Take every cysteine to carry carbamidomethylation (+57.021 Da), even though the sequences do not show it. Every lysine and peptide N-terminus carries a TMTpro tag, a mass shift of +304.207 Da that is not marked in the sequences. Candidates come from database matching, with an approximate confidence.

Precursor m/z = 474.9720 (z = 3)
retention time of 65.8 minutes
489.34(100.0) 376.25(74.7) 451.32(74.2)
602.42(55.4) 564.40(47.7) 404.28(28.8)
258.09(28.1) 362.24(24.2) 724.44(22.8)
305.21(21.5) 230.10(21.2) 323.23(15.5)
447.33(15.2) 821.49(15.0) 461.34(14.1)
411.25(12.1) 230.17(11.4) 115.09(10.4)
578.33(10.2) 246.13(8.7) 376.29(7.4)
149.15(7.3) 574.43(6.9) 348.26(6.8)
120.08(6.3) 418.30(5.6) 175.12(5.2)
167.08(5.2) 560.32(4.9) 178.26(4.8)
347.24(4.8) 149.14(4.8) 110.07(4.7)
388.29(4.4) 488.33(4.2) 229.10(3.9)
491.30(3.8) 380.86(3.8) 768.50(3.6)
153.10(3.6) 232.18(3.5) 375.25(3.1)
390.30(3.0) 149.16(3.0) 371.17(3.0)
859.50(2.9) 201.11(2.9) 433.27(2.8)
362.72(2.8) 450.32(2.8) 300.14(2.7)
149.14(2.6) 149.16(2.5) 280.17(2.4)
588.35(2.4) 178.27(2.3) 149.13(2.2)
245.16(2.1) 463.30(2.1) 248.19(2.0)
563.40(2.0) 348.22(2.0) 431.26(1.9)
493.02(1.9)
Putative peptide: AIIPCIK
Confidence: 90%
Runners-up: n/a
Modifications: only the fixed ones
Theoretical neutral mass: 1421.8925 Da
Matched intensity: 66%
Bonds covered: 6 of 6
Residues the ladder does not order: none
Matched peaks: 230.10 [internal PC-CO], 258.09 [internal PC], 305.21 [intact tag], 348.26 [a1], 362.72 [y3(2+)], 371.17 [internal IPC], 376.25 [b1], 411.25 [y4(2+)], 451.32 [y1], 461.34 [a2], 489.34 [b2], 564.40 [y2], 574.43 [a3], 602.42 [b3], 724.44 [y3], 821.49 [y4], 859.50 [b5]

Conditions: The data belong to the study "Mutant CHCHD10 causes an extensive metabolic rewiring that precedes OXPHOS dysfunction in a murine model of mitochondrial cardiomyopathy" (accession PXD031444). The sample was obtained from Mus musculus. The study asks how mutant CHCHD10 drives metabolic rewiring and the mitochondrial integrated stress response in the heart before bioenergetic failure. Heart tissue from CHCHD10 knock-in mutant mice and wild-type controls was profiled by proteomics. Digestion was done with trypsin. The measurements used Orbitrap Fusion Lumos as the mass spectrometer and HCD for fragmentation.